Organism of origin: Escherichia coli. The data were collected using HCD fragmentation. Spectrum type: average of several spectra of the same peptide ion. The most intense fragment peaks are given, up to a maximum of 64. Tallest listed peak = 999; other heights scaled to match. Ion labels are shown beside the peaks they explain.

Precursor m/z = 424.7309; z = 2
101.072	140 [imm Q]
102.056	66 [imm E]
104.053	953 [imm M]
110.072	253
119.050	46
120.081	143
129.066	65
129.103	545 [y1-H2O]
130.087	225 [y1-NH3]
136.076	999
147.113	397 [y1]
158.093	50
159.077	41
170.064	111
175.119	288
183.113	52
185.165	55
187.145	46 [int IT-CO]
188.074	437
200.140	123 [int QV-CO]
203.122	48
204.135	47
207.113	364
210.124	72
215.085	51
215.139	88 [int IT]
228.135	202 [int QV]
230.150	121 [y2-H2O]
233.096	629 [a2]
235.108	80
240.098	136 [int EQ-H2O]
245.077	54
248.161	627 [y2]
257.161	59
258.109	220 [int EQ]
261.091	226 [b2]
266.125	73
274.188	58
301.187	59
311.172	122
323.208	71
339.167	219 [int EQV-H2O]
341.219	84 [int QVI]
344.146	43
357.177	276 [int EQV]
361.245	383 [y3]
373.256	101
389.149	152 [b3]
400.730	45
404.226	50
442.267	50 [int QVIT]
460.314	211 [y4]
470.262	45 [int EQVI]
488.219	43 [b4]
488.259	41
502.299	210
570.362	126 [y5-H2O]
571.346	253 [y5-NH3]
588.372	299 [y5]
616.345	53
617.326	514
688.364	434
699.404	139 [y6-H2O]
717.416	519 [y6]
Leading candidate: MEQVITK
Probability correct: 0.99
Modifications: none
Formula: C36H65N9O12S
Explained intensity: 59%
Order not fixed by the main ion series: none